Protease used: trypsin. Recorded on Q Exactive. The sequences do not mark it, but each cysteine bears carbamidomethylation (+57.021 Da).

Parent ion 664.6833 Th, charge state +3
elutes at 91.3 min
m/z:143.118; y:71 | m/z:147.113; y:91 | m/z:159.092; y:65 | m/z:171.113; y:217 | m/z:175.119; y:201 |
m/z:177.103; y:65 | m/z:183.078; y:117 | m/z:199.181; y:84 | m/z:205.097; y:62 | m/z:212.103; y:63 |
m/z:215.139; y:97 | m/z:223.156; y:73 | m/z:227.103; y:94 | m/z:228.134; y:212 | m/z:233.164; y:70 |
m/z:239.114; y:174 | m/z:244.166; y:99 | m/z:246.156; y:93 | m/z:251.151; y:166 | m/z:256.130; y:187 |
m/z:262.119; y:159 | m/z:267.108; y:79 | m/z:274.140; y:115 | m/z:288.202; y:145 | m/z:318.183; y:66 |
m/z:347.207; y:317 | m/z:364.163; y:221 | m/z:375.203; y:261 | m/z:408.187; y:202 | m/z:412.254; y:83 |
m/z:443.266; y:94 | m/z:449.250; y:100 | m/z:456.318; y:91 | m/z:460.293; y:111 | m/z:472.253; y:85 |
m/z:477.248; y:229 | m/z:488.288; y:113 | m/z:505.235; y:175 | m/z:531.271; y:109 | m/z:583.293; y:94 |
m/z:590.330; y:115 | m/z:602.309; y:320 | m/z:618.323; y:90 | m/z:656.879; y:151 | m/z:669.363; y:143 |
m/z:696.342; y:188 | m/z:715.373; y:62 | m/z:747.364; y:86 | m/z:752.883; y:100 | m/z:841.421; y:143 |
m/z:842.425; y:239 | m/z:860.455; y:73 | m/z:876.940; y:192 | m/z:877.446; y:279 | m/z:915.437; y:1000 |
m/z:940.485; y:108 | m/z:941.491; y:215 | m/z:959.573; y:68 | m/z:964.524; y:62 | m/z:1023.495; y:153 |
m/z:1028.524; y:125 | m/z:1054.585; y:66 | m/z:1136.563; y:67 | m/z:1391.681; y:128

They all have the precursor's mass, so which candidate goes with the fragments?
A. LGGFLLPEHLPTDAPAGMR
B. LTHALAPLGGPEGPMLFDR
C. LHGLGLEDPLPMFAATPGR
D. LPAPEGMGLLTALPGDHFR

A. Matches (b and y ions) = 14 for A, 2 for B, 2 for C and 3 for D.

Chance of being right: 0.99
Assigned peaks: 143.118: a2 | 171.113: b2 | 175.119: y1 | 228.134: b3 | 262.119: internal GGF | 318.183: internal GFL | 347.207: a4 | 364.163: internal PEH | 375.203: b4 | 449.250: internal HLPT | 460.293: a5 | 477.248: internal LPEH | 488.288: b5 | 531.271: y5 | 583.293: y11(2+) | 602.309: y6 | 696.342: y13(2+) | 752.883: y14(2+) | 915.437: y9 | 964.524: b9 | 1028.524: y10 | 1391.681: y13